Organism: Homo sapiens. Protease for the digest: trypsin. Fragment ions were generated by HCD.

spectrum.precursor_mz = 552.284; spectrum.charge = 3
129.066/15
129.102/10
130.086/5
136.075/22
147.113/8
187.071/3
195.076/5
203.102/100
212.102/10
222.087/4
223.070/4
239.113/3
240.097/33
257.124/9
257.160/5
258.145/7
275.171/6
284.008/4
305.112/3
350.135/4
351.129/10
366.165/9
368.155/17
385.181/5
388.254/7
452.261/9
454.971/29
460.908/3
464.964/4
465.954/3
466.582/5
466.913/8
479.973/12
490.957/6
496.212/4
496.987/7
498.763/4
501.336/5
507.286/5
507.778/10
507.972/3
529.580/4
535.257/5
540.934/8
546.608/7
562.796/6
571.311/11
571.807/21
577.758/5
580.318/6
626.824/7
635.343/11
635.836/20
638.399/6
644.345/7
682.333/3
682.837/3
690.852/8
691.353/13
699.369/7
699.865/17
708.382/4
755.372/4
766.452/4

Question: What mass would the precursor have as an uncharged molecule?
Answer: First m/z − 1.00728, then × 3: 1653.830 Da.

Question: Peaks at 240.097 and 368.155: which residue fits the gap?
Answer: The gap comes to 128.058. The residue that fits is glutamine (Q), residue mass 128.059.

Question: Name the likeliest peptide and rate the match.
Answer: [Gln->pyro-Glu]-QQQQQQHQHLLQK
Match confidence: near certain
Alternative assignments: none close

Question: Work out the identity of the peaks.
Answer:
129.102 → y1-H2O
130.086 → y1-NH3
147.113 → y1
212.102 → a2
222.087 → b2-H2O
223.070 → b2-NH3
240.097 → b2
257.124 → int(QQ)
257.160 → y2-H2O
258.145 → y2-NH3
275.171 → y2
351.129 → b3-NH3
368.155 → b3
385.181 → int(QQQ)
388.254 → y3
452.261 → y7^2
496.212 → b4
501.336 → y4
507.778 → y8-NH3^2
546.608 → p-NH3^3
571.807 → y9-NH3^2
577.758 → b9^2
580.318 → y9^2
635.836 → y10-NH3^2
638.399 → y5
644.345 → y10^2
682.333 → b11-NH3^2
682.837 → b11-NH3^2 M+1
690.852 → b11^2
699.865 → y11-NH3^2
708.382 → y11^2
766.452 → y6